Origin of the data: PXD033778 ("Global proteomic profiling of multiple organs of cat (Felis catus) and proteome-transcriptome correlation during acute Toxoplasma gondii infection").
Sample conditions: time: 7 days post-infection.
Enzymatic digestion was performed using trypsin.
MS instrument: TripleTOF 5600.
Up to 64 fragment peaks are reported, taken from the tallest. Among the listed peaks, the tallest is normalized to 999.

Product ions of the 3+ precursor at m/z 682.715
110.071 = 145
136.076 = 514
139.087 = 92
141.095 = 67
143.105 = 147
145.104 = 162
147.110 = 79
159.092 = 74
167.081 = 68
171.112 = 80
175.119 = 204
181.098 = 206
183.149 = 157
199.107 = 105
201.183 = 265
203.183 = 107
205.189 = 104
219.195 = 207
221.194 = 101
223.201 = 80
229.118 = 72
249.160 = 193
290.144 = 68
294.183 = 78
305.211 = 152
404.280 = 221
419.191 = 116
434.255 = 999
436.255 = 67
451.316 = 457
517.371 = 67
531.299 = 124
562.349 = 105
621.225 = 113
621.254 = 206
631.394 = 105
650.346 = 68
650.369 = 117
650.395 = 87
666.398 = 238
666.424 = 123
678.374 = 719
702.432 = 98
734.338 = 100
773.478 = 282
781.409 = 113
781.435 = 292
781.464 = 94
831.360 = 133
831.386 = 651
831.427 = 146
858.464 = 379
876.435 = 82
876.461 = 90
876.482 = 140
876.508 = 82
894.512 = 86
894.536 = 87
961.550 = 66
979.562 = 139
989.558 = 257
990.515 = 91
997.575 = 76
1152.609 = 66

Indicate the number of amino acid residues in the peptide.
The peptide has 12 residues.

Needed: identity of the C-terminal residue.
Lysine (K)

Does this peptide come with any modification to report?
Yes: an iTRAQ 8-plex tag on the N-terminus and an iTRAQ 8-plex tag on K12.

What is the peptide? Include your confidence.
(+304.21)-EPFPTIYIDSQK(+304.21) (confident, 99%)

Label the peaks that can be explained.
451.316 = y1; 666.398 = y3; 781.435 = y4; 894.512 = y5; 434.255 = b1; 531.299 = b2; 678.374 = b3; 876.482 = b5; 989.558 = b6; 1152.609 = b7; 562.349 = y2-NH3; 876.508 = y5-H2O; 858.464 = b5-H2O; 650.369 = a3; 171.112 = internal PT-CO; 181.098 = internal PT-H2O; 199.107 = internal PT; 229.118 = internal ID; 136.076 = imm. Y; 305.211 = intact tag

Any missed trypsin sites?
The peptide contains none.

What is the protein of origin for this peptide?
Asparagine--tRNA ligase, cytoplasmic (NARS1, A0ABI7YM19), residues 77 to 88.

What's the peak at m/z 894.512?
That peak, m/z 894.512, is y5: the last 5 residues (IDSQK), charge 1+.

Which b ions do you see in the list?
b1, b2, b3, b5, b6 and b7.